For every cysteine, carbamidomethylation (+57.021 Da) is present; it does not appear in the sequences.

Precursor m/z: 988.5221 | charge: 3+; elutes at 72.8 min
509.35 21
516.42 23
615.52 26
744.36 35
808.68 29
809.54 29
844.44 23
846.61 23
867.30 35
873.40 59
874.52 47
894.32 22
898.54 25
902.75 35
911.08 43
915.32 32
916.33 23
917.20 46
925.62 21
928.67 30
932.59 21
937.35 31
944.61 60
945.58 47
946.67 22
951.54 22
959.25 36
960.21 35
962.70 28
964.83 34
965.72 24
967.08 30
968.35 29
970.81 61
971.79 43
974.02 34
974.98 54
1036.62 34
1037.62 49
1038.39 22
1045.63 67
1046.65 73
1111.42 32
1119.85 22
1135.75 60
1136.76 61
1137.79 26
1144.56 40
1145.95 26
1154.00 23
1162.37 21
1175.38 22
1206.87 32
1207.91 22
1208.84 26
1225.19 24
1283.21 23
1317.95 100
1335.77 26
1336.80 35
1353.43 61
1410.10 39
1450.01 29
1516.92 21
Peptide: PTPNVSLVDLVAELNQEVTAEEVNAALK
Match confidence: 90%
Next best: none
Mods: none
Calculated mass: 2962.5499 Da
Intensity explained: 30%
Bonds covered: 13 of 27
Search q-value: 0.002
From protein: Glyceraldehyde-3-phosphate dehydrogenase 1 (gapA, P09124)
Taxon: Bacillus subtilis
Measured neutral mass: 2962.544 Da
Cleavage: one end was not made by the enzyme
Stretches of unproven order: P1-V5, S6-V8, D9-L10, L14-E17, N24-K28
Matched peaks:
b5	509.35
y5	516.42
y6	615.52
y7	744.36
b8	808.68
y8	873.40
y17++	915.32
y9	944.61
y9 isotope	945.58
y18++	964.83
b10	1036.62
y10	1045.63
b11	1135.75
y11	1144.56
b22++	1175.38
b12	1206.87
b12 isotope	1207.91
b13	1335.77

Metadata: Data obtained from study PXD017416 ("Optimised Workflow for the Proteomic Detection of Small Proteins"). The analysed material came from Bacillus subtilis subsp. subtilis str. 168. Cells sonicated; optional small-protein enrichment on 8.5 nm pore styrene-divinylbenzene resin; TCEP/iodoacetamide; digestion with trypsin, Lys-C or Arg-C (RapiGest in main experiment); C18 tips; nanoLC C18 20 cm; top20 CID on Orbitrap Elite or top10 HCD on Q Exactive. Conditions of this sample: strain: 168 trp+; material: cells (intracellular proteins); extract: Lys-C digest; method: LTQ Orbitrap Elite, CID. Proteins were subjected to digestion with trypsin. Tandem mass spectra were obtained by CID. Low-resolution MS/MS; allow 0.5 m/z on fragment masses.